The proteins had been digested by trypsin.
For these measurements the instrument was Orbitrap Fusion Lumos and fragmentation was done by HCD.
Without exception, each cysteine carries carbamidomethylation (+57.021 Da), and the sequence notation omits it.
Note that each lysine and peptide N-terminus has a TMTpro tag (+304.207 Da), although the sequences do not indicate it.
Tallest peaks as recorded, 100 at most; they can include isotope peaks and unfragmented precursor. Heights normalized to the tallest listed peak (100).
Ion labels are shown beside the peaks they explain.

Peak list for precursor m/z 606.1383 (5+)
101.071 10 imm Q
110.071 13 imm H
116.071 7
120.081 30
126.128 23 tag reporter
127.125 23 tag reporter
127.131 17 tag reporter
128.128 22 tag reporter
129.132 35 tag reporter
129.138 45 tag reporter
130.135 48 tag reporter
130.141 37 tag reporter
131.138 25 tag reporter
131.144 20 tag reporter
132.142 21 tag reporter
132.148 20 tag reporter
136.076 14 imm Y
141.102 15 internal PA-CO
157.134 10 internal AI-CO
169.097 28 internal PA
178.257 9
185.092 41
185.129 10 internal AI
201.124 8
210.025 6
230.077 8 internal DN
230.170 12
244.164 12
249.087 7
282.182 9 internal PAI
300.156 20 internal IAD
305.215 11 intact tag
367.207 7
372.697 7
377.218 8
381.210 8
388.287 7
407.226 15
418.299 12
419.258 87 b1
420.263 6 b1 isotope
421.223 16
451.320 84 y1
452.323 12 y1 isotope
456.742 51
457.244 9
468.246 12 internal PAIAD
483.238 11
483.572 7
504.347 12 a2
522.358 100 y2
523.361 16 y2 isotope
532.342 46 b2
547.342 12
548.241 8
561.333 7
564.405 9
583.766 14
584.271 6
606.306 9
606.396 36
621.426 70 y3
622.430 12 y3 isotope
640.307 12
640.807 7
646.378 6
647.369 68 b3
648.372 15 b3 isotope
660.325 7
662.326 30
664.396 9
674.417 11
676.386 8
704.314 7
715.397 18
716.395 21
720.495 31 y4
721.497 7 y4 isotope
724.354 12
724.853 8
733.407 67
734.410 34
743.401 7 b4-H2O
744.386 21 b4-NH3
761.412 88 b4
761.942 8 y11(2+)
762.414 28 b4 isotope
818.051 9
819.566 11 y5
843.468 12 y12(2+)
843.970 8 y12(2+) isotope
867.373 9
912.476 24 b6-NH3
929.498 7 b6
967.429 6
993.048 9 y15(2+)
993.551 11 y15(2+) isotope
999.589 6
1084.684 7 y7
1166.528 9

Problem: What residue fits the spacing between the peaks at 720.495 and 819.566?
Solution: Difference 99.071, in line with valine (V) (residue mass 99.068).

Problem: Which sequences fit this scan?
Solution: NIDNPAIADIYTEHAHQVVVAK
P(correct): 99%

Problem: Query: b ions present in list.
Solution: b1, b2, b3, b4 and b6.